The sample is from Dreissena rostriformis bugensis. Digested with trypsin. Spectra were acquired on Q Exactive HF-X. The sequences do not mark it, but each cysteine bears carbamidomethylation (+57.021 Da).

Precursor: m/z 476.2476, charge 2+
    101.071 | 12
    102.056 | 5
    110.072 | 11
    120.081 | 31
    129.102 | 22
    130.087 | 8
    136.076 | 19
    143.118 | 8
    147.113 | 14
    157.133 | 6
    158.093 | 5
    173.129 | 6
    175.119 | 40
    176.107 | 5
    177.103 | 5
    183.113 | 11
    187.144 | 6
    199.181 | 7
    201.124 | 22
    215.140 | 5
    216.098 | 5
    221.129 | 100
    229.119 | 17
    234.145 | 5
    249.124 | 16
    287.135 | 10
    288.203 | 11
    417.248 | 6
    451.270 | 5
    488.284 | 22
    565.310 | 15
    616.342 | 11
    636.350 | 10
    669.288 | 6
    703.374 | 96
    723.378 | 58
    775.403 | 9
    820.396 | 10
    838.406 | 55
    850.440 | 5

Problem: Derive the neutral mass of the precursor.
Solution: Evaluating 2 × (m/z − 1.00728) gives 950.481 Da.

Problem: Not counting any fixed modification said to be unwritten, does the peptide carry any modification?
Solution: None.

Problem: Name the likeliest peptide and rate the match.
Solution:
1) IDSANYIR (99%)

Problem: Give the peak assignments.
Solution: 723.378 y6, 838.406 y7, 175.119 y1, 201.124 a2, 136.076 Imm-Y, 229.119 b2, 565.310 y4, 288.203 y2, 636.350 y5, 820.396 y7-18, 451.270 y3, 158.093 y1-17

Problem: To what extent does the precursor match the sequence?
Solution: The mass error is -1.6 ppm, as the calculated m/z is 476.2483.

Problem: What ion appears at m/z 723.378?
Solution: m/z 723.378 is labelled y6, which refers to the last 6 residues (SANYIR), charge 1+.